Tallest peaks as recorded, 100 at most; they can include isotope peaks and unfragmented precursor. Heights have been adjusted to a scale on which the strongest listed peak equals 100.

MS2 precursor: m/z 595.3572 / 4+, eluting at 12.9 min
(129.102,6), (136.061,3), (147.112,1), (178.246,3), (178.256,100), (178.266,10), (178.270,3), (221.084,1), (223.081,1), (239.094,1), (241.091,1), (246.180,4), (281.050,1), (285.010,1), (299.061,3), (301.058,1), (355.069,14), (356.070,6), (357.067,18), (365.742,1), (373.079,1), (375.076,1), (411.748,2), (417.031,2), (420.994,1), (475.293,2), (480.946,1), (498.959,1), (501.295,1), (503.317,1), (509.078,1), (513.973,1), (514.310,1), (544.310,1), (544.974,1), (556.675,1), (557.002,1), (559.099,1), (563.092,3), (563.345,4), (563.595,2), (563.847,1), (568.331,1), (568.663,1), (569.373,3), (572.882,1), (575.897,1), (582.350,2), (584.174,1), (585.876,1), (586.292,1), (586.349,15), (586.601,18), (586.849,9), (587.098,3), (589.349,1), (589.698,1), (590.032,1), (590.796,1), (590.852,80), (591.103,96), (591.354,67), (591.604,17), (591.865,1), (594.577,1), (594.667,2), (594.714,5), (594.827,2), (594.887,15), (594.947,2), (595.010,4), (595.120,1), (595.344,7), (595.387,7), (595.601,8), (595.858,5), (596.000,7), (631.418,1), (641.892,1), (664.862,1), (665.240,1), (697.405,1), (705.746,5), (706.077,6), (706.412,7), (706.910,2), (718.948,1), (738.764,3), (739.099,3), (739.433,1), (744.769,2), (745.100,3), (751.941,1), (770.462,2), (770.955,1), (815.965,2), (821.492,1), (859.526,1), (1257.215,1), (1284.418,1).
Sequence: EPKKEVKKETPPKEVKKEVK (prob. 90%)
PTMs: none; Chemical formula: C107H188N28O32; Error: +2.2 ppm; Backbone bonds with an ion: 11 of 19; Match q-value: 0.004; Observed mass: 2377.400 Da; Order not fixed by the main ion series: P2-E5, K8-E9, T10-K13, K17-E18
Fragment matches:
- 147.11: y1
- 246.18: y2
- 503.32: y4
- 631.42: y5
- 365.74: y6^2
- 859.53: y7
- 641.89: y11^2
- 770.46: y13^2
- 513.97: y13^3
- 556.68: y14^3
- 589.70: y15^3
- 563.09: y19^4
- 744.77: b19^3
- 129.10: y1-H2O
- 582.35: y10-H2O^2
- 697.41: y12-H2O^2
- 821.49: b7-H2O
- 475.29: b8-H2O^2
- 751.94: b13-NH3^2
- 815.97: b14-H2O^2
- 590.85: precursor-H2O^4
- 591.10: precursor-NH3^4
- 514.31: y13^3+i
- 563.35: y19^4+i
- 563.60: y19^4+2i
- 563.85: y19^4+3i
- 590.03: y15^3+i
- 591.35: precursor-NH3^4+i
- 591.60: precursor-NH3^4+2i
- 745.10: b19^3+i

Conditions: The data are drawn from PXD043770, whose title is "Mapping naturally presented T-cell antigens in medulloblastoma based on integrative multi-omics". Source species: Homo sapiens. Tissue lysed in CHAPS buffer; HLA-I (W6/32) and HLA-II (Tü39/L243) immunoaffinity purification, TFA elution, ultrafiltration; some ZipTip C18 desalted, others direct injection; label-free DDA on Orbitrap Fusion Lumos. Conditions of this sample: material: brain tumor tissue; clinical group: medulloblastoma; extract: HLA class II immunoprecipitation (Tü39 and L243). Digestion enzyme: none used. Instrument: Orbitrap Fusion Lumos (fragmentation by HCD).